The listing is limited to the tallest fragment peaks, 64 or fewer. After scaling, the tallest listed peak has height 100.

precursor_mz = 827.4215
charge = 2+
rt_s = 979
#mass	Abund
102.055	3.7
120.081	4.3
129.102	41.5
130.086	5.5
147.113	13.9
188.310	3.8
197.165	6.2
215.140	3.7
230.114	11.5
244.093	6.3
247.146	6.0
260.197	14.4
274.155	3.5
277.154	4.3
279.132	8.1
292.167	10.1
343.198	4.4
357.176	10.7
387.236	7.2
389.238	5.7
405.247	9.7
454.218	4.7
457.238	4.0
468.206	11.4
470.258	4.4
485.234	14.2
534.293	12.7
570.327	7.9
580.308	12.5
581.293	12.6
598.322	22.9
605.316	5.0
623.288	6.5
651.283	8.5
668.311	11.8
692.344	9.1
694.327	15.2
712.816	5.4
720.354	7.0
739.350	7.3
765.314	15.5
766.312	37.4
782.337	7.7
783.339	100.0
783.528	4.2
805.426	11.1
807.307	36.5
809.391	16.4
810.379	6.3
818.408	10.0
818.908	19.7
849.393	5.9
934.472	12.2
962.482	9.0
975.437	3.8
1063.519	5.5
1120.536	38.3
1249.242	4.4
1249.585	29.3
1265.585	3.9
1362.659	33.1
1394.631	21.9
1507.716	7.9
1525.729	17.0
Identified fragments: 129.102 is y1-H2O+, 1120.536 is y10+, 1362.659 is y12+, 1249.585 is y11+, 1394.631 is b12+, 818.908 is precursor-NH3++, 1525.729 is y13+, 260.197 is y2+, 147.113 is y1+, 534.293 is b4+, 934.472 is y8+, 805.426 is y7+, 292.167 is b2+, 818.408 is precursor-H2O++, 405.247 is b3+, 692.344 is y6+, 962.482 is b8+, 1507.716 is b13+, 387.236 is b3-H2O+, 720.354 is b6+, 849.393 is b7+, 389.238 is y3+, 130.086 is y1-NH3+, 1063.519 is y9+, 605.316 is y5+, 1265.585 is b11+, 102.055 is immonium E, 274.155 is b2-H2O+
Interpretation: KYLEGEELSSEEIK (prob. 90%)
Elemental formula: C72H116N16O28; Bond coverage: 12 of 13; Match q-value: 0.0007; Protein: Elongation factor G (SAMN02745219_00901, A0A1M6DGA6); Position in protein: 224-237; Measured neutral mass: 1652.828 Da

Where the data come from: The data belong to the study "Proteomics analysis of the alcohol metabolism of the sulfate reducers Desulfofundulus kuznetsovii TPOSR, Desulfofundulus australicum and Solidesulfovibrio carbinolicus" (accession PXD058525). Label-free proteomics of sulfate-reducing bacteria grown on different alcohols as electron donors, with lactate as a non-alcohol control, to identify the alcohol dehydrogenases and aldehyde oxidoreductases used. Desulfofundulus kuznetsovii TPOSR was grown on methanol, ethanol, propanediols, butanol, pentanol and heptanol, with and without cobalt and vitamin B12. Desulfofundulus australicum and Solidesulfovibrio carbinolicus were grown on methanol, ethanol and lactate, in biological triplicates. Recorded for this sample: organism: Desulfofundulus kuznetsovii; strain: TPOSR; material: cells; genotype: wild type; treatment: electron donor: butanol; dose: 5 mM; medium: sulfate basal medium with cobalt and vitamin B12; time: mid-exponential phase; setting: 55 °C. The sample was digested using trypsin. Fragmentation: HCD; instrument: Orbitrap Exploris 480.